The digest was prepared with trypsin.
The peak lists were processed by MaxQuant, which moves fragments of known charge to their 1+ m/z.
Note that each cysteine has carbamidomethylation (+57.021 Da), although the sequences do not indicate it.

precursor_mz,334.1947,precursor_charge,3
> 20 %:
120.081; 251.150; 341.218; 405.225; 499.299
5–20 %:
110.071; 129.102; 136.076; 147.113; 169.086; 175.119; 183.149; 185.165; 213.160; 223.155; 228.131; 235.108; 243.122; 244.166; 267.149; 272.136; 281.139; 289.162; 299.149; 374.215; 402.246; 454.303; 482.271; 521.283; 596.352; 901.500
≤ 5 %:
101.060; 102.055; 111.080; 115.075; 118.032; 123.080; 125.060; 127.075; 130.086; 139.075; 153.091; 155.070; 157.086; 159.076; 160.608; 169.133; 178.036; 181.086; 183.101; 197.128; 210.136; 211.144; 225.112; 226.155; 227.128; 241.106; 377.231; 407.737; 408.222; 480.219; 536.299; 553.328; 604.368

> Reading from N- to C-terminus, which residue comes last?
R, that is, arginine.

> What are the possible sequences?
HIPGPPINR [0.99]

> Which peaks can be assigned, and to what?
| m/z | ion |
|---|---|
| 110.071 | immonium H |
| 175.119 | y1 |
| 183.149 | IP-CO internal |
| 211.144 | IP internal |
| 223.155 | a2 |
| 251.150 | b2 |
| 272.136 | y2-NH3 |
| 289.162 | y2 |
| 377.231 | a4 |
| 402.246 | y3 |
| 405.225 | b4 |
| 482.271 | y4-NH3 |
| 499.299 | y4 |
| 596.352 | y5 |

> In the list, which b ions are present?
b2 and b4.

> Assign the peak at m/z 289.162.
m/z 289.162 = y2; the last 2 residues (NR), charge 1+.

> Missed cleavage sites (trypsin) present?
There are none.